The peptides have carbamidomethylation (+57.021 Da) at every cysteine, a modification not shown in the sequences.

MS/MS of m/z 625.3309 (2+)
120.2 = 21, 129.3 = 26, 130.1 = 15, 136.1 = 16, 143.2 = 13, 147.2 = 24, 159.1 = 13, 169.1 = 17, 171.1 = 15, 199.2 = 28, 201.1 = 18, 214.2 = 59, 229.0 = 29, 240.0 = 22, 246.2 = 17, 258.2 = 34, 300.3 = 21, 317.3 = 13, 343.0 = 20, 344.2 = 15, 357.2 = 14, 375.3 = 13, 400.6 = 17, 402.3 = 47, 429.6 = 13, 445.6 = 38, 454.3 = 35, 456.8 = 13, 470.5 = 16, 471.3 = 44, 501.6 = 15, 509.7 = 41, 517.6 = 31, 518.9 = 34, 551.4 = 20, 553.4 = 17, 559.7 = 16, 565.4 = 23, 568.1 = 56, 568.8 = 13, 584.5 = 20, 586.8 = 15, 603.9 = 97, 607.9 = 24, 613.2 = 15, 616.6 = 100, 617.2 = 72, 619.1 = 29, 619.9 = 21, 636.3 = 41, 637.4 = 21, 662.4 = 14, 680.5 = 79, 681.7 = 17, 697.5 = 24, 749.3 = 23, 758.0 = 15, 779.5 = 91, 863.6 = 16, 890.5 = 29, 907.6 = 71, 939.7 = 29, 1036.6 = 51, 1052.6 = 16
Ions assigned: {"147.2": "y1", "246.2": "y2", "402.3": "y3", "517.6": "y4", "680.5": "y5", "779.5": "y6", "907.6": "y7", "1036.6": "y8", "518.9": "y8++", "214.2": "b2", "343.0": "b3", "471.3": "b4", "129.3": "y1-H2O", "890.5": "y7-NH3", "553.4": "b5-NH3", "454.3": "b4-NH3 or y7++", "616.6": "precursor-H2O++", "617.2": "precursor-NH3++", "136.1": "imm. Y", "681.7": "y5 isotope"}
Best hit: (+43.01)-AVEQVYDRVK
Conf.: good
Modifications: carbamylation on the N-terminus | Precursor mass error: +0.8 ppm | Observed mass: 1248.647 Da

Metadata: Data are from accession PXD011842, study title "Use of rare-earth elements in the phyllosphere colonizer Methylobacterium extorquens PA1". The material is from Methylorubrum extorquens PA1. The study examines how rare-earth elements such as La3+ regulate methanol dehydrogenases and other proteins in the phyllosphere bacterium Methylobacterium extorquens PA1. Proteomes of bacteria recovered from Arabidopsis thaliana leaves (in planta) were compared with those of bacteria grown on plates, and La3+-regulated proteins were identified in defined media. Recorded for this sample: strain: PA1; material: bacterial cells; setting: in planta (Arabidopsis thaliana phyllosphere). The protease used was trypsin. Spectra were acquired by HCD fragmentation; the instrument was Orbitrap Fusion. Fragment masses are of low resolution, good to about 0.5 m/z.